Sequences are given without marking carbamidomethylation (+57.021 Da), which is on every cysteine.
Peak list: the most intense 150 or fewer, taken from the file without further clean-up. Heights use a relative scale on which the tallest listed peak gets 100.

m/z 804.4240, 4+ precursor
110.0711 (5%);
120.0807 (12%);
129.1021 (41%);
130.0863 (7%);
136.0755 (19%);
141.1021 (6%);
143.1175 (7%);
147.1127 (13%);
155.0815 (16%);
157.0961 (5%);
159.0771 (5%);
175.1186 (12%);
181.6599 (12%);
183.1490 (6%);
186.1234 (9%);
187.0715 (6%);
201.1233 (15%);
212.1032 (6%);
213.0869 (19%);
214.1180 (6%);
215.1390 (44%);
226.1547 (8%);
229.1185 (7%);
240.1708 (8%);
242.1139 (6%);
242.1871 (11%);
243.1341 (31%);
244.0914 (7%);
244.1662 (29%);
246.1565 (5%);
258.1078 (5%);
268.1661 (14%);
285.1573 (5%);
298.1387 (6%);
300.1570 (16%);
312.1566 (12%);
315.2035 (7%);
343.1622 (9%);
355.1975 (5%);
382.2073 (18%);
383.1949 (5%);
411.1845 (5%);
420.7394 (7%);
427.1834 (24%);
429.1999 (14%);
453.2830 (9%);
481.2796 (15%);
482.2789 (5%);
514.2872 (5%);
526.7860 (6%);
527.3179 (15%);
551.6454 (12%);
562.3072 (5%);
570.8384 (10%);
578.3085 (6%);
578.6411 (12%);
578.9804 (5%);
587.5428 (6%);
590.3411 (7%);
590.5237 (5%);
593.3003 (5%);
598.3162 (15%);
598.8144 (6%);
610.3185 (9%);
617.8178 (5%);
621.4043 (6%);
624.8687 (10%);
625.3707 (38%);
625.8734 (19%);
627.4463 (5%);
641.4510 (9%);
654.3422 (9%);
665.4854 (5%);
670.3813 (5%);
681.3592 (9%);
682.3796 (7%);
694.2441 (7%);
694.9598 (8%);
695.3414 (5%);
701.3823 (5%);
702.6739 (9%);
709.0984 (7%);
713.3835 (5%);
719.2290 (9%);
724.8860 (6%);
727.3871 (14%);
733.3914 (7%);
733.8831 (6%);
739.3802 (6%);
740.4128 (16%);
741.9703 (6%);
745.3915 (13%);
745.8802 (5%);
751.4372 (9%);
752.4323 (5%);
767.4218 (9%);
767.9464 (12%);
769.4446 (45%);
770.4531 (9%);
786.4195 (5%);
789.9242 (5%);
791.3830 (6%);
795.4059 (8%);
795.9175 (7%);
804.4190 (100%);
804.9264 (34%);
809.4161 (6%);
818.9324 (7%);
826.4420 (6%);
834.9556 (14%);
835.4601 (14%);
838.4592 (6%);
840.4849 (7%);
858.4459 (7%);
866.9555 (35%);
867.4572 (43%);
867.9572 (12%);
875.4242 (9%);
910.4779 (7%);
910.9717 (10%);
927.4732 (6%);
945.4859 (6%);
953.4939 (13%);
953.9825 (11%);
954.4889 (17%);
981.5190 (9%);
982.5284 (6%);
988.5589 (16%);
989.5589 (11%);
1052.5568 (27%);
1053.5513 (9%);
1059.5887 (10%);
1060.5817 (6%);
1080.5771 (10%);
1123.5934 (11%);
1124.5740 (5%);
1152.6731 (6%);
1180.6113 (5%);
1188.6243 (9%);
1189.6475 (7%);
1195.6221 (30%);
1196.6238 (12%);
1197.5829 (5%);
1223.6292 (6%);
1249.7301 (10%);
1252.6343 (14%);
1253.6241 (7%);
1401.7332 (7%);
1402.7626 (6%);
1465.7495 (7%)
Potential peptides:
* LEGEIKVPDVDISSPGINVEAPDIHM(+15.99)KAPK (confidence 0.99)
Formula: C141H232N36O47S; Precursor error: +2.4 ppm; Share of listed intensity explained: 58%; Cleavages seen: 22 of 29; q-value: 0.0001; Protein match: AHNAK nucleoprotein (Ahnak, E9Q616); Protein's organism: Mus musculus; Precursor neutral mass: 3213.667 Da
Peak labels: 110.0711 is immonium H | 129.1021 is y1-H2O | 130.0863 is y1-NH3 | 147.1127 is y1 | 215.1390 is a2 | 226.1547 is y2-H2O | 242.1139 is internal SPG | 243.1341 is b2 | 244.1662 is y2 | 268.1661 is internal PGI | 285.1573 is internal GIN | 298.1387 is internal EAP | 300.1570 is b3 | 312.1566 is internal VPD | 315.2035 is y3 | 343.1622 is internal NVE | 355.1975 is internal SPGI | 382.2073 is internal PGIN | 411.1845 is b4-H2O | 420.7394 is y7^2 | 427.1834 is internal PDVD | 429.1999 is b4 | 481.2796 is internal PGINV | 482.2789 is internal PGINV+i | 526.7860 is y9^2 | 562.3072 is y10^2 | 578.3085 is y16^3 | 590.3411 is y5 | 598.3162 is b11^2 | 598.8144 is b11^2+i | 610.3185 is internal PGINVE | 617.8178 is y11-H2O^2 | 670.3813 is b6 | 701.3823 is y13-CH4SO^2 | 727.3871 is y6 | 733.3914 is y13^2 | 745.3915 is y21^3 | 751.4372 is b7-H2O | 769.4446 is b7 | 770.4531 is b7+i | 789.9242 is y14^2 | 804.4190 is p^4 | 809.4161 is y15-H2O^2 | 818.9324 is b16^2 | 834.9556 is y16-CH4SO^2 | 835.4601 is y16-CH4SO^2+i | 840.4849 is y7 | 858.4459 is y16-NH3^2 | 866.9555 is y16^2 | 867.4572 is y16^2+i | 867.9572 is y16^2+2i | 910.4779 is y17^2 | 910.9717 is y17^2+i | 945.4859 is y18-NH3^2 | 953.9825 is y18^2 | 954.4889 is y18^2+i | 981.5190 is b9 | 982.5284 is b9+i | 988.5589 is y9-CH4SO | 989.5589 is y9-CH4SO+i | 1052.5568 is y9 | 1053.5513 is y9+i | 1080.5771 is b10 | 1123.5934 is y10 | 1195.6221 is b11 | 1196.6238 is b11+i | 1223.6292 is y23^2 | 1252.6343 is y11 | 1465.7495 is y13

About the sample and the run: Taxonomy: Mus musculus. Recorded for this sample: material: keratinocytes; genotype: Cre-inducible TurboID-MAP3K1 transgenic. The digestion used trypsin. Acquisition: HCD on Orbitrap Eclipse.